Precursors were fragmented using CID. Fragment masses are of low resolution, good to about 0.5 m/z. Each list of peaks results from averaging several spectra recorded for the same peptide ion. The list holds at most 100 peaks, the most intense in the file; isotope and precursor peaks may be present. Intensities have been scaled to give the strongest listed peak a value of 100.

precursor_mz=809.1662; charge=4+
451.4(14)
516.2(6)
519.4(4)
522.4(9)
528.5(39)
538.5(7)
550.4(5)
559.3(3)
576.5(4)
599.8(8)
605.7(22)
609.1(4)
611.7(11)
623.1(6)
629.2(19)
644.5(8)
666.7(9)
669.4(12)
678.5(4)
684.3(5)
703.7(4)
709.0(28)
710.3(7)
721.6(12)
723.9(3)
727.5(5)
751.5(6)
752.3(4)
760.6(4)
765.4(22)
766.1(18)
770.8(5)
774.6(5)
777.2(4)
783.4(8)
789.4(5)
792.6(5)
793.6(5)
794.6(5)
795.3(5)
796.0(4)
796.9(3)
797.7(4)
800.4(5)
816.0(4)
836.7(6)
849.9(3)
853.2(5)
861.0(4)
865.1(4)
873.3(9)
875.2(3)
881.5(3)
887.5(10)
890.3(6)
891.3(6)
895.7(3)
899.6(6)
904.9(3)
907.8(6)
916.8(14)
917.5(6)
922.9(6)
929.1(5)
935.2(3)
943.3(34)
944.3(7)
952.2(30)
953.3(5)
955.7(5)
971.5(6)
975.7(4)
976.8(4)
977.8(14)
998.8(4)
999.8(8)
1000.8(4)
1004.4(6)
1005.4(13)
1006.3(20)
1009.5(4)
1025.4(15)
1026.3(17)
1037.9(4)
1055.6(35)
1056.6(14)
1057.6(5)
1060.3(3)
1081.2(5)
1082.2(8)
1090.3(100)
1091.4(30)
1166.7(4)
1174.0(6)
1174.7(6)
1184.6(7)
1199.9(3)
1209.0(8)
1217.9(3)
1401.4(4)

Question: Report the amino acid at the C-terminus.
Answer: Lysine, written K.

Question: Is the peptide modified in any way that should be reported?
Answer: Yes, namely an iTRAQ 8-plex tag on the N-terminus, oxidation on M22 and an iTRAQ 8-plex tag on K24.

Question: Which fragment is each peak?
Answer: y1+ +K[+304.2054] (451.4) | y2+ +A (522.4) | y3+ +M[+15.9949] (669.4) | y4+ +M (800.4) | y5+ +S (887.5) | y7+ +PA (1055.6) | y7++ (528.5) | y8+ +E (1184.6) | y9++ +F (666.7) | b4+ (789.4) | b5+ +Q (917.5) | b10++ (709.0) | b11++ +I (765.4) | b13++ +TN (873.3) | b14++ +S (916.8) | b15++ +A (952.2) | b16++ +F (1025.4) | b17++ +E (1090.3) | b15-H2O++ (943.3) | y7+ isotope (1056.6)

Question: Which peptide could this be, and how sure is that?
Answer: [+304.2054]-AFHEQLSVAEITNSAFEPASMM[+15.9949]AK[+304.2054] [90%] / [+304.2054]-AFHEQLSVAEITNSAFEPASM[+15.9949]MAK[+304.2054] [10%]

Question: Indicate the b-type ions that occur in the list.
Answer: b4, b5, b10, b11, b13, b14, b15, b16 and b17.

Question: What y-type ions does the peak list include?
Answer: y1, y2, y3, y4, y5, y7, y8 and y9.